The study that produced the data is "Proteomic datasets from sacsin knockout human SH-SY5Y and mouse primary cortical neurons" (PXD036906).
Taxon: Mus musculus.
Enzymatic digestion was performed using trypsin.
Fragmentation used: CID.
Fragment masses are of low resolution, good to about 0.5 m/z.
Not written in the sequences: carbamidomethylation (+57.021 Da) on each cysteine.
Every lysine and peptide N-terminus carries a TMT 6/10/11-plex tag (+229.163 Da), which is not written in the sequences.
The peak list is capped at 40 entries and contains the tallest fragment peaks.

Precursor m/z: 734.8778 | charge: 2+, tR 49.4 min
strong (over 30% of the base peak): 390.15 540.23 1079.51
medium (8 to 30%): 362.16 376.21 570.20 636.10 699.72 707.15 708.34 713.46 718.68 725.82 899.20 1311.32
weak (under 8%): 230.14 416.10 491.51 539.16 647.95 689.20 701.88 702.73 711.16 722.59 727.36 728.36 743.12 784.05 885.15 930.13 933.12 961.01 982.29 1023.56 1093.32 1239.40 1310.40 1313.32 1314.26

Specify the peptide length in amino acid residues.
7 residues.

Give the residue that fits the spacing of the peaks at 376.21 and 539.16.
The residue matching the gap of 162.95 is tyrosine (Y), residue mass 163.06.

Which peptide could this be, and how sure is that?
CPPCWYK
Chance of being right: 0.99
Runners-up: none found

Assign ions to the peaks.
362.16 -> a(1) | 376.21 -> y(1) | 390.15 -> b(1) | 539.16 -> y(2) | 540.23 -> y(6)++ | 708.34 -> y(3)-NH3 | 725.82 -> prec-H2O++ | 982.29 -> y(5) | 1079.51 -> y(6) | 1093.32 -> b(6)

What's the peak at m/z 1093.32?
The peak at m/z 1093.32 is the ion b(6), which here means the first 6 residues (CPPCWY), charge 1+.

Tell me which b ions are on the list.
b1 and b6.

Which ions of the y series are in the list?
y1, y2, y5 and y6.